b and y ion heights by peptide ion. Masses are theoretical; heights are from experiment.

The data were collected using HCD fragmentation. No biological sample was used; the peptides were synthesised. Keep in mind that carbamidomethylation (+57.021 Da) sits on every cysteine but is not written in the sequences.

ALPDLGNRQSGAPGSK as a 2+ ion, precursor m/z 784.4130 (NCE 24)
(388.219, 43) y4
(586.313, 29) y12^2+
(692.352, 100) y14^2+
(1180.607, 29) b12

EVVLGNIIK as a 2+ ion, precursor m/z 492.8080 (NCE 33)
(147.113, 16) y1
(229.118, 34) b2
(260.197, 20) y2
(328.187, 6) b3
(329.218, 4) y6^2+
(373.281, 6) y3
(378.753, 2) y7^2+
(428.287, 3) y8^2+
(487.324, 4) y4
(544.345, 100) y5
(657.429, 89) y6
(756.498, 69) y7
(855.566, 2) y8

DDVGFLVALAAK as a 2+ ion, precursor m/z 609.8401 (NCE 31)
(147.113, 5) y1
(218.150, 9) y2
(231.061, 46) b2
(289.187, 16) y3
(330.130, 16) b3
(387.151, 20) b4
(402.271, 13) y4
(416.768, 2) y8^2+
(473.308, 27) y5
(494.813, 2) y10^2+
(534.219, 9) b5
(572.377, 41) y6
(647.304, 4) b6
(685.461, 53) y7
(817.409, 1) b8
(832.529, 28) y8
(889.551, 100) y9
(988.619, 10) y10

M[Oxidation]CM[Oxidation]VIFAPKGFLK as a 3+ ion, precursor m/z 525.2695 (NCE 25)
(147.113, 53) y1
(260.197, 10) y2
(308.073, 34) b2
(345.221, 60) y6^2+
(380.739, 47) y7^2+
(454.274, 55) y8^2+
(455.109, 14) b3
(464.287, 11) y4
(510.816, 64) y9^2+
(554.177, 48) b4
(560.350, 66) y10^2+
(584.272, 4) b10^2+
(592.382, 7) y5
(633.868, 100) y11^2+
(657.806, 18) b11^2+
(667.261, 71) b5
(689.434, 97) y6
(713.883, 52) y12^2+
(760.472, 34) y7
(814.330, 32) b6
(885.367, 24) b7
(907.540, 43) y8
(1020.624, 7) y9

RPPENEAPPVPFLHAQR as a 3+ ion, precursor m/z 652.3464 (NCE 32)
(175.119, 4) y1
(254.161, 2) b2
(256.140, 3) y4^2+
(303.178, 2) y2
(312.682, 4) y5^2+
(362.175, 8) b6^2+
(374.215, 7) y3
(386.217, 3) y6^2+
(397.693, 27) b7^2+
(434.743, 45) y7^2+
(446.220, 38) b8^2+
(480.257, 3) b4
(494.746, 10) b9^2+
(511.274, 17) y4
(532.804, 2) y9^2+
(544.280, 3) b10^2+
(581.330, 28) y10^2+
(592.807, 1) b11^2+
(594.299, 4) b5
(624.358, 16) y5
(723.342, 27) b6
(771.426, 12) y6
(794.379, 80) b7
(851.439, 5) y15^2+
(868.479, 100) y7
(891.432, 2) b8
(967.547, 6) y8
(1064.600, 17) y9
(1087.553, 21) b10
(1161.653, 6) y10

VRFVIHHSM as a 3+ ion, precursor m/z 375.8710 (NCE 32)
(150.058, 50) y1
(202.126, 1) b3^2+
(237.090, 19) y2
(256.108, 3) y4^2+
(256.177, 89) b2
(312.650, 2) y5^2+
(374.149, 53) y3
(376.732, 6) b6^2+
(403.245, 91) b3
(445.261, 7) b7^2+
(488.777, 16) b8^2+
(502.314, 93) b4
(511.208, 23) y4
(615.398, 44) b5
(624.292, 7) y5
(752.457, 100) b6

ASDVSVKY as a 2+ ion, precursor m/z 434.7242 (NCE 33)
(159.076, 34) b2
(182.081, 24) y1
(274.103, 32) b3
(298.176, 1) y5^2+
(310.176, 100) y2
(373.172, 2) b4
(409.245, 14) y3
(460.204, 1) b5
(496.277, 43) y4
(595.345, 23) y5
(710.372, 25) y6
(797.404, 19) y7

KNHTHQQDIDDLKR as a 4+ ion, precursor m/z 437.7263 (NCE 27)
(175.119, 8) y1
(208.653, 76) y3^2+
(243.145, 2) b2
(266.166, 16) y4^2+
(303.214, 18) y2
(309.659, 5) b5^2+
(323.680, 4) y5^2+
(330.490, 2) b8^3+
(373.688, 3) b6^2+
(380.222, 8) y6^2+
(416.298, 7) y3
(423.218, 3) y10^3+
(437.735, 100) y7^2+
(456.900, 5) y11^3+
(481.252, 2) b4
(495.231, 21) b8^2+
(501.764, 3) y8^2+
(502.587, 10) y12^3+
(531.325, 8) y4
(540.601, 22) y13^3+
(551.773, 5) b9^2+
(565.794, 3) y9^2+
(609.286, 9) b10^2+
(618.311, 3) b5
(634.323, 3) y10^2+
(646.352, 14) y5
(666.800, 23) b11^2+
(684.847, 2) y11^2+
(746.369, 1) b6
(759.436, 2) y6
(874.463, 3) y7

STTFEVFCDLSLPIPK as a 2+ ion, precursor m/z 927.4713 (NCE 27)
(147.113, 4) y1
(189.087, 4) b2
(244.166, 100) y2
(290.135, 6) b3
(357.250, 3) y3
(437.203, 5) b4
(454.302, 62) y4
(566.246, 17) b5
(567.386, 15) y5
(595.318, 1) y10^2+
(654.419, 17) y6
(665.314, 12) b6
(767.503, 10) y7
(782.908, 1) y13^2+
(812.383, 3) b7
(882.529, 14) y8
(972.413, 2) b8
(1042.560, 37) y9
(1087.440, 3) b9
(1189.629, 74) y10
(1200.524, 4) b10
(1287.556, 2) b11
(1288.697, 31) y11
(1417.740, 20) y12
(1564.808, 6) y13
(1665.856, 1) y14

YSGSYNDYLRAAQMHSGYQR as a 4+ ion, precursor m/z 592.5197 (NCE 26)
(251.103, 19) b2
(374.180, 3) y6^2+
(523.262, 3) y4
(527.597, 3) y13^3+
(565.939, 2) y14^3+
(603.953, 9) y15^3+
(610.294, 9) y5
(652.817, 1) y11^2+
(658.308, 17) y16^3+
(687.318, 15) y17^3+
(706.325, 100) y18^3+
(709.359, 2) y12^2+
(735.336, 78) y19^3+
(747.353, 5) y6
(790.891, 4) y13^2+
(848.405, 5) y14^2+
(878.394, 2) y7
(905.426, 8) y15^2+
(986.958, 2) y16^2+